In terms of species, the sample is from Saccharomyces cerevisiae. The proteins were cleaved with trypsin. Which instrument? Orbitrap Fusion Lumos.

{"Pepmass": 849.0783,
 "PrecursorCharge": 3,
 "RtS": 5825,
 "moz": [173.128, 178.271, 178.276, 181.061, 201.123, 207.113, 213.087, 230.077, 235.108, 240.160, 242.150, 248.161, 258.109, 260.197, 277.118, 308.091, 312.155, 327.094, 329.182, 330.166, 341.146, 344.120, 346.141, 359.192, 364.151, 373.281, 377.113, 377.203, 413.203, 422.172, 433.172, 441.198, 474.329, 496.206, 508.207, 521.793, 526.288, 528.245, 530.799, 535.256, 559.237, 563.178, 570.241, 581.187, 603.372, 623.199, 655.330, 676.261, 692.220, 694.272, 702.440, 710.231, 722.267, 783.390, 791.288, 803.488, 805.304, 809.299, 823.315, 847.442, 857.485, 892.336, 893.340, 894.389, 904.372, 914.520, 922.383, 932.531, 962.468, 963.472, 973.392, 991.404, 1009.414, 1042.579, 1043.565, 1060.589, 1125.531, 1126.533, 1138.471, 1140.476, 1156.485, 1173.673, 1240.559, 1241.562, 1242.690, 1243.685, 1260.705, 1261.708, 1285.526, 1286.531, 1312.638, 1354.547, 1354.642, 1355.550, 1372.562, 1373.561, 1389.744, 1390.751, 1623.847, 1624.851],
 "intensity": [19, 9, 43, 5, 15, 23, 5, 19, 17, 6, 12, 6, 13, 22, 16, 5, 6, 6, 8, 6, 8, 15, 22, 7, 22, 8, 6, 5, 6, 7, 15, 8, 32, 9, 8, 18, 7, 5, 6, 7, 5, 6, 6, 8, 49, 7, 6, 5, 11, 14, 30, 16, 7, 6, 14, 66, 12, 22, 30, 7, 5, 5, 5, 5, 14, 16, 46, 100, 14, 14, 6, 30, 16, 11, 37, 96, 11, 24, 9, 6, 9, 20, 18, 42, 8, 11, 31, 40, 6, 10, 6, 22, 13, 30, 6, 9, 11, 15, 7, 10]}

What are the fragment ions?
260.197 y2 | 373.281 y3 | 474.329 y4 | 603.372 y5 | 702.440 y6 | 803.488 y7 | 932.531 y8 | 1060.589 y9 | 530.799 y9^2+ | 1173.673 y10 | 1260.705 y11 | 1389.744 y12 | 1623.847 y14 | 201.123 b2 | 364.151 b3 | 508.207 b5 | 694.272 b7 | 823.315 b8 | 922.383 b9 | 1009.414 b10 | 1156.485 b11 | 1285.526 b12 | 1372.562 b13 | 914.520 y8-H2O | 1042.579 y9-H2O | 1043.565 y9-NH3 | 521.793 y9-H2O^2+ | 1242.690 y11-H2O | 1243.685 y11-NH3 | 346.141 b3-H2O | 676.261 b7-H2O | 805.304 b8-H2O | 904.372 b9-H2O | 991.404 b10-H2O | 1138.471 b11-H2O | 1354.547 b13-H2O | 173.128 a2 | 894.389 a9 | 207.113 int(SF-CO) | 235.108 int(SF) | 242.150 int(LQ) | 258.109 int(QE) | 277.118 int(FE) | 308.091 int(SM[+31.9898]G) | 312.155 int(ESL-H2O) | 329.182 int(SLQ) | 330.166 int(ESL) | 1261.708 y11 isotope | 1355.550 b13-H2O isotope | 1373.561 b13 isotope | 1390.751 y12 isotope | 1624.851 y14 isotope

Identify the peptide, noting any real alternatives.
ISM[+31.9898]GSGEEVSFESLQETVETLLK (probable, 90%)